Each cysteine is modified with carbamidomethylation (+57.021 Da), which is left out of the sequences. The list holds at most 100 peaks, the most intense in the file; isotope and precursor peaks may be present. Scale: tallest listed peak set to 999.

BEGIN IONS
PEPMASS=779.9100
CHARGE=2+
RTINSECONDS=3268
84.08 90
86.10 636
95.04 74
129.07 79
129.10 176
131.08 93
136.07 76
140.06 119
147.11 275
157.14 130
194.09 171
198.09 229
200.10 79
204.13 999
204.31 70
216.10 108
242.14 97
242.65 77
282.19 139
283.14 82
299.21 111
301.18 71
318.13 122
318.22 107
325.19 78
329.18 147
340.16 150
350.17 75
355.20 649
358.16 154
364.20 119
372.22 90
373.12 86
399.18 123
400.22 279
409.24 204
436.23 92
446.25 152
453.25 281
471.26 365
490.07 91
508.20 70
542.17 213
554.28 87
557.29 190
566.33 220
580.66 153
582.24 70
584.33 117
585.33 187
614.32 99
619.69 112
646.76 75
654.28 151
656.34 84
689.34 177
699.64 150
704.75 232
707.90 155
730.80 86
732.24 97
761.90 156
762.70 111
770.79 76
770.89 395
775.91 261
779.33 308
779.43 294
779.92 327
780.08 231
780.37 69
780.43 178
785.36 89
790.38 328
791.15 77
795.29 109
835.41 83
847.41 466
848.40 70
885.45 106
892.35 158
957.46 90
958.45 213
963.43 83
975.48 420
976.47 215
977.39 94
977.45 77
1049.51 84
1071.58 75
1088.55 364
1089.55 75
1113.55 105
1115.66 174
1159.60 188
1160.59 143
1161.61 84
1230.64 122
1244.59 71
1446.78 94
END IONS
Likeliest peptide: GSALAALQGTNEEIGK
P(correct): 0.99
Chemical formula: C65H111N19O25; Calculated mass: 1557.7999 Da; Cleavages seen: 11 of 15; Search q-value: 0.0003; Protein: Elongation factor Tu (L484_025018, W9QVI5); Measured neutral mass: 1557.805 Da; Order not shown by the fragments: G1-A3, N11-E12, E13-I14
Interpreted peaks: imm. L/I at 86.10 | y1-H2O at 129.10 | y1 at 147.11 | b3-H2O at 198.09 | y2 at 204.13 | b3 at 216.10 | b4 at 329.18 | b5 at 400.22 | y4 at 446.25 | b6-H2O at 453.25 | b6 at 471.26 | y5-H2O at 557.29 | b7-H2O at 566.33 | b7 at 584.33 | y6 at 689.34 | precursor-H2O++ at 770.89 | y7 at 790.38 | y8 at 847.41 | y9-H2O at 957.46 | y9-NH3 at 958.45 | y9 at 975.48 | y10 at 1088.55 | y10 isotope at 1089.55 | b12 at 1113.55 | y11 at 1159.60 | y11 isotope at 1160.59 | y12 at 1230.64

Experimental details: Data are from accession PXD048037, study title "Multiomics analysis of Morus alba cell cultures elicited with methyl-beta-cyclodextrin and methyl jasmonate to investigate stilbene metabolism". Sampled organism(s): Morus alba. Recorded for this sample: material: suspension culture cells; extract: total protein, phenol extraction, tryptic digest. The sample was digested using trypsin. Mass spectrometer 6550 iFunnel Q-TOF LC/MS, fragmentation CID.